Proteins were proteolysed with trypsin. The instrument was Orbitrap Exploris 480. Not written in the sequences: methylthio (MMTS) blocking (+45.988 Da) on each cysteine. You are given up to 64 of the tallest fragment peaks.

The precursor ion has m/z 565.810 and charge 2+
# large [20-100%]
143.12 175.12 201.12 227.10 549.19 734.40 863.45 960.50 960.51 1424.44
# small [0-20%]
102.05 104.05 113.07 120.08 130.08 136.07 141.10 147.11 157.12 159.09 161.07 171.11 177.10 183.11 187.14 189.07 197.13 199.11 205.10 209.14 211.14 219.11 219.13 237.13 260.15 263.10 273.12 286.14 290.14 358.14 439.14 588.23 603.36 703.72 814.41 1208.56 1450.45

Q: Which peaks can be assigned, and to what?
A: 147.11 (y1), 603.36 (y5), 734.40 (y6), 863.45 (y7), 960.51 (y8), 171.11 (b2), 143.12 (a2), 358.14 (internal PEM), 588.23 (internal PEMTE), 104.05 (immonium M)

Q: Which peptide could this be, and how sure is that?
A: AVPEMTELLK
Confidence in the match: 0.98

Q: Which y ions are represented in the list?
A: y1, y5, y6, y7 and y8.

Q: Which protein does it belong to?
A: Electron transfer flavoprotein subunit alpha (ETFA, A0AAD8CV55, Acipenser oxyrinchus), residues 323 to 332.

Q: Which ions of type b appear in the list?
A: b2.